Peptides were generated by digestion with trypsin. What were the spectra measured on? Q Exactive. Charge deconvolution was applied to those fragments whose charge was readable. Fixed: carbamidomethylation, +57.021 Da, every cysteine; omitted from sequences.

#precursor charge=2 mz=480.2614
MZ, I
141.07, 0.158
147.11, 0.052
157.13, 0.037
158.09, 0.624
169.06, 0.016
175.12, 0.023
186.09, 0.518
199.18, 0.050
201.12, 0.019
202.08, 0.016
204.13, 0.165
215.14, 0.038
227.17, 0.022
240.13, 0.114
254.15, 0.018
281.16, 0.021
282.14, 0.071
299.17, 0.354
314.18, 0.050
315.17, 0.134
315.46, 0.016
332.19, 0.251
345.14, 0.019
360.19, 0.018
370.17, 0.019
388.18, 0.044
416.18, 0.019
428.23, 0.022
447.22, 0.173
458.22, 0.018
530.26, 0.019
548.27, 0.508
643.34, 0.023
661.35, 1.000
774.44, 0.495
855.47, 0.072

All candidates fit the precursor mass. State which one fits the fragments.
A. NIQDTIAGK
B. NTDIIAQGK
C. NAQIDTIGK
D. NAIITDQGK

Answer: D

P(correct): 0.99
Peak annotations:
y1 147.11
a2 158.09
b2-17 169.06
b2 186.09
II-28 internal 199.18
y2 204.13
IT internal 215.14
II internal 227.17
b3-18 281.16
b3-17 282.14
b3 299.17
y3-18 314.18
y3-17 315.17
y3 332.19
TDQ internal 345.14
y4 447.22
ITDQ internal 458.22
y5-18 530.26
y5 548.27
y6-18 643.34
y6 661.35
y7 774.44